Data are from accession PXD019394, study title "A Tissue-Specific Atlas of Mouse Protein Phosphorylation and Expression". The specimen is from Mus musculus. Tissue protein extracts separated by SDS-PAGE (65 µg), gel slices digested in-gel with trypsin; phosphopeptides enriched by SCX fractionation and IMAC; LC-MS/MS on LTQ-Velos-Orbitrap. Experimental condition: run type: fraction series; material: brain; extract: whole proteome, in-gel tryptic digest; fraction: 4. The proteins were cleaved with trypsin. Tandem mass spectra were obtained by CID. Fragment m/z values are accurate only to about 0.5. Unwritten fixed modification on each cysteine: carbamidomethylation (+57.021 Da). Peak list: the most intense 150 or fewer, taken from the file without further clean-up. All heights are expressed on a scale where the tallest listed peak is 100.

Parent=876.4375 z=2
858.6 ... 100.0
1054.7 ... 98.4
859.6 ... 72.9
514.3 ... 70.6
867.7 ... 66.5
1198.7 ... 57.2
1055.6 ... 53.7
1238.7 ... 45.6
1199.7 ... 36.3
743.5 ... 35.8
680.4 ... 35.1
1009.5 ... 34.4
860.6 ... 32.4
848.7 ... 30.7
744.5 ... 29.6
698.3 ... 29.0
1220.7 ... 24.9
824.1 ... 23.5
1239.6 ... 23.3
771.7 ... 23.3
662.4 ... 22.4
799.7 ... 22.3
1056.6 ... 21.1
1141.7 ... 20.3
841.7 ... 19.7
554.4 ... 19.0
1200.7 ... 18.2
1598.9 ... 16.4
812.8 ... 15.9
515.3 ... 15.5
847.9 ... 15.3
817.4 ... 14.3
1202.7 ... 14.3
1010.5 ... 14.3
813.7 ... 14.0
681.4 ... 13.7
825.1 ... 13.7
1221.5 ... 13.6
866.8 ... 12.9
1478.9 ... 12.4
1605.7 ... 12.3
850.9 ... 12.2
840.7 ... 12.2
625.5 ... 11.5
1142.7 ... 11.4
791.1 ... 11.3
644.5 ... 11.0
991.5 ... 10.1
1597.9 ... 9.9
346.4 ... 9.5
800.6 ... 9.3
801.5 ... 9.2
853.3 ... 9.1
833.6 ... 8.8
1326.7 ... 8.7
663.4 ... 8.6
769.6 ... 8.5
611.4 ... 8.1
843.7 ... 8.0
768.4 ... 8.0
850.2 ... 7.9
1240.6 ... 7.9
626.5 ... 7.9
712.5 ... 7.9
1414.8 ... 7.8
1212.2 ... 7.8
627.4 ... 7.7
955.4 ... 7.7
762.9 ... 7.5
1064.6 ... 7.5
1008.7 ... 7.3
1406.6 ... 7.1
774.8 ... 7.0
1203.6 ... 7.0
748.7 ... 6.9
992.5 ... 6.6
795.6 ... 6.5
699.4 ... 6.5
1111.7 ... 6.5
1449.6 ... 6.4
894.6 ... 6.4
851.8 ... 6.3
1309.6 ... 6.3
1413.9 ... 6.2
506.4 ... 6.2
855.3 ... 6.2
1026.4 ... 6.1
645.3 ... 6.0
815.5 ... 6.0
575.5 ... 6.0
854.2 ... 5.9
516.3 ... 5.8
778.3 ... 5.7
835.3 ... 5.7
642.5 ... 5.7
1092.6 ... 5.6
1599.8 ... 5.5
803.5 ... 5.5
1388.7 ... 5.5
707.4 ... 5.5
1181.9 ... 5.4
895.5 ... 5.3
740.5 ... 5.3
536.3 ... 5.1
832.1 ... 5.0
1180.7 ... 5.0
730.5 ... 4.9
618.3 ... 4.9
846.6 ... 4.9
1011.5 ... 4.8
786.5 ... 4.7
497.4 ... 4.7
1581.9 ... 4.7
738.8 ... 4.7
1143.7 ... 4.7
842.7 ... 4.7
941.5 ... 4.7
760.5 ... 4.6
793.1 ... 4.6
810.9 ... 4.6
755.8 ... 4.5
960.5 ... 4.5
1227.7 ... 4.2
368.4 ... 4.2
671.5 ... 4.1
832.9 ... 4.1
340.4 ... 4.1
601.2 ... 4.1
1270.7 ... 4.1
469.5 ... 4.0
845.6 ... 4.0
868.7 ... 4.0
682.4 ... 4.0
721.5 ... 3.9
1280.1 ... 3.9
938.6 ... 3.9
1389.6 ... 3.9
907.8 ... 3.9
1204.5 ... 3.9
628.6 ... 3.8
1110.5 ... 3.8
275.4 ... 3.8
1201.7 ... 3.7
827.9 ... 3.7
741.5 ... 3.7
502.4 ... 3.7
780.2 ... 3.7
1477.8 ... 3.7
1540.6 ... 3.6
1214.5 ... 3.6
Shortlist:
#1 GPPSSQGSPVDTQPAAQK | 99%
Elemental formula: C73H118N22O28
Calculated monoisotopic mass: 1750.8486 Da
Mass error: +6.8 ppm
Backbone bonds with an ion: 12 of 17
Organism: Mus musculus
Measured neutral mass: 1750.860 Da
Peptide ends: one end was not made by the enzyme
Matched peaks: 275.4 -> y(2), 346.4 -> y(3), 514.3 -> y(5), 642.5 -> y(6), 743.5 -> y(7), 858.6 -> y(8), 1054.7 -> y(10), 1141.7 -> y(11), 1198.7 -> y(12), 1326.7 -> y(13), 1597.9 -> y(16), 799.7 -> y(16)(2+), 554.4 -> b(6), 611.4 -> b(7), 698.3 -> b(8), 894.6 -> b(10), 1009.5 -> b(11), 1110.5 -> b(12), 1238.7 -> b(13), 1477.8 -> b(16), 1605.7 -> b(17), 497.4 -> y(5)-17, 625.5 -> y(6)-17, 1180.7 -> y(12)-18, 536.3 -> b(6)-18, 680.4 -> b(8)-18, 991.5 -> b(11)-18, 1092.6 -> b(12)-18, 1220.7 -> b(13)-18, 1388.7 -> b(15)-18, 867.7 -> precursor-18(2+), 515.3 -> y(5) iso1, 699.4 -> b(8) iso1, 1010.5 -> b(11) iso1, 1055.6 -> y(10) iso1, 1142.7 -> y(11) iso1, 1199.7 -> y(12) iso1, 1221.5 -> b(13)-18 iso1, 1239.6 -> b(13) iso1, 1389.6 -> b(15)-18 iso1